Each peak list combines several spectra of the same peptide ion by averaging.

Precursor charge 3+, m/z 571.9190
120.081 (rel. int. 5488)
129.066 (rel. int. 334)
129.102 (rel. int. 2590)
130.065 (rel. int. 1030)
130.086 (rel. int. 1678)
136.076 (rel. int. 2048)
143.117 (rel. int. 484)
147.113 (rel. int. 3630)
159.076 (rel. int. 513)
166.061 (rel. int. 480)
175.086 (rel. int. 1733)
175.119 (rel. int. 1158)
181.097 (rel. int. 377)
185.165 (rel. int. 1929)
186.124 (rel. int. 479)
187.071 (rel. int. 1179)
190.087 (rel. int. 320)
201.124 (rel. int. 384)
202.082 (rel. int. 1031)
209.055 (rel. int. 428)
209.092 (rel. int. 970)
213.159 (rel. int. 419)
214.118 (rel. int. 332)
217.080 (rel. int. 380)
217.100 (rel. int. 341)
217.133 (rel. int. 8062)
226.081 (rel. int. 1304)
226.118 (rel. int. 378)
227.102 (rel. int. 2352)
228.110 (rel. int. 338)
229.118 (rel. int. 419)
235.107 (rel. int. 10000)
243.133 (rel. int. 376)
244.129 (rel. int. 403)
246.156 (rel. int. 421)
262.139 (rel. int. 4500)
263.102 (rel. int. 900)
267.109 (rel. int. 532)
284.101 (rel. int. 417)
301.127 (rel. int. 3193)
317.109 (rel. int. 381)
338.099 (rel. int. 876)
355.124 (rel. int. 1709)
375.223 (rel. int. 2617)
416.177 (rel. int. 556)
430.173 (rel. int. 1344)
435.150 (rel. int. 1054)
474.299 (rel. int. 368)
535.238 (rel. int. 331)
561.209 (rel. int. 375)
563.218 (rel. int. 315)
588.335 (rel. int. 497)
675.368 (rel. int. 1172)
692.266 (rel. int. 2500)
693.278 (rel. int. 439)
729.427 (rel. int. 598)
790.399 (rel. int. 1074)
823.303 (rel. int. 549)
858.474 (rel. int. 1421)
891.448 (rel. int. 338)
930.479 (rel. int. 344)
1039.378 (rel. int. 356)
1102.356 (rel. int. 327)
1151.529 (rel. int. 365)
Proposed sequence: DFYHEMTDSNVIDK [0.99]
Modified residues: none
Molecular formula: C74H108N18O27S
Bonds covered: 11 of 13
Protein match: ATP synthase subunit beta (atpD, P0ABB4)
Residues whose order the peaks leave open: D1-F2, Y3-H4
Marked peaks:
| m/z | ion |
|---|---|
| 147.113 | y1 |
| 262.139 | y2 |
| 375.223 | y3 |
| 474.299 | y4 |
| 588.335 | y5 |
| 675.368 | y6 |
| 790.399 | y7 |
| 891.448 | y8 |
| 1151.529 | y10 |
| 263.102 | b2 |
| 563.218 | b4 |
| 692.266 | b5 |
| 823.303 | b6 |
| 1039.378 | b8 |
| 129.102 | y1-H2O |
| 130.086 | y1-NH3 |
| 244.129 | y2-H2O |
| 235.107 | a2 |
| 185.165 | internal-VI-CO |
| 186.124 | internal-NV-CO |
| 201.124 | internal-ID-CO |
| 202.082 | internal-SN |
| 213.159 | internal-VI |
| 214.118 | internal-NV |
| 217.080 | internal-TD |
| 229.118 | internal-ID |
| 267.109 | internal-HE |
| 301.127 | internal-YH |
| 317.109 | internal-DSN |
| 416.177 | internal-DSNV |
| 430.173 | internal-YHE |
| 435.150 | internal-MTDS |
| 561.209 | internal-YHEM |
| 120.081 | imm(F) |
| 136.076 | imm(Y) |
| 693.278 | b5 isotope |

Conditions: Taxonomy: Escherichia coli. Fragmentation mode: HCD.